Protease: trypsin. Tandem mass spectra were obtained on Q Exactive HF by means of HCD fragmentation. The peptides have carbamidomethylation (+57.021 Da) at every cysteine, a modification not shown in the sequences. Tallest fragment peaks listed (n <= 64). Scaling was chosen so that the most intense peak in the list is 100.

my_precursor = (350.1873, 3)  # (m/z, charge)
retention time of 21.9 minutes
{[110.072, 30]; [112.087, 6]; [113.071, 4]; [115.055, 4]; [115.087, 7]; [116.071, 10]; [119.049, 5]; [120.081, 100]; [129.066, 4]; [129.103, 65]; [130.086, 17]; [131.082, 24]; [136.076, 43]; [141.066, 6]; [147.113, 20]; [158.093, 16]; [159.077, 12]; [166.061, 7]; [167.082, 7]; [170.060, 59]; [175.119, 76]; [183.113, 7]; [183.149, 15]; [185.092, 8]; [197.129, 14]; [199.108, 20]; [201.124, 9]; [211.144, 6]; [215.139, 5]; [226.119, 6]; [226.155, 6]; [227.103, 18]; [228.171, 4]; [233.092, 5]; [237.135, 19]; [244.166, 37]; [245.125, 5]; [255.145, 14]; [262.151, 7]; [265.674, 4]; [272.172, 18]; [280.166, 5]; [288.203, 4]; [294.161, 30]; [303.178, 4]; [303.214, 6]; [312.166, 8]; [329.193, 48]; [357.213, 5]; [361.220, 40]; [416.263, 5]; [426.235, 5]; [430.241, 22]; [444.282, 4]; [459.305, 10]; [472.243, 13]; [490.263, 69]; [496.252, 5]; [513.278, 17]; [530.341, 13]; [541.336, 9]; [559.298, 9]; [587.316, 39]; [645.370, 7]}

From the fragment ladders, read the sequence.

The neutral mass of the precursor (m/z 350.1873, 3+) is 1047.540 Da.

Start at 19.018 (water plus a proton) and follow the y series from the C-terminus:
y1 175.119: +156.101 = R
y2 272.172: +97.053 = P
y3 329.193: +57.021 = G
y4 430.241: +101.048 = T
What is left from the last y ion to MH+: 618.31 = an unresolved gap

b ladder from the N-terminus, baseline proton = 1.007:
b2 228.171: +227.164 = a gap that fits K + V (order open)
b3 357.213: +129.042 = E
b4 472.243: +115.030 = D

From b 472.243, y 430.241 and the neutral mass: 147.07 = F

So far the sequence reads [gap 227.164]EDFTGPR, with masses in place of the unread parts.

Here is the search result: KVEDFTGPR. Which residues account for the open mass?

- KV: calculated 227.163, observed 227.164
Whole peptide: calculated 1047.535 Da, measured 1047.540.

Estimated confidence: 0.99
Assignments:
- imm R-NH3, 112.09
- imm F, 120.08
- y1-NH3, 158.09
- y1, 175.12
- b2-NH3, 211.14
- b2, 228.17
- y2-NH3, 255.15
- y2, 272.17
- y3-NH3, 312.17
- y3, 329.19
- b3, 357.21
- y4, 430.24
- b4, 472.24
- y5-H2O, 559.30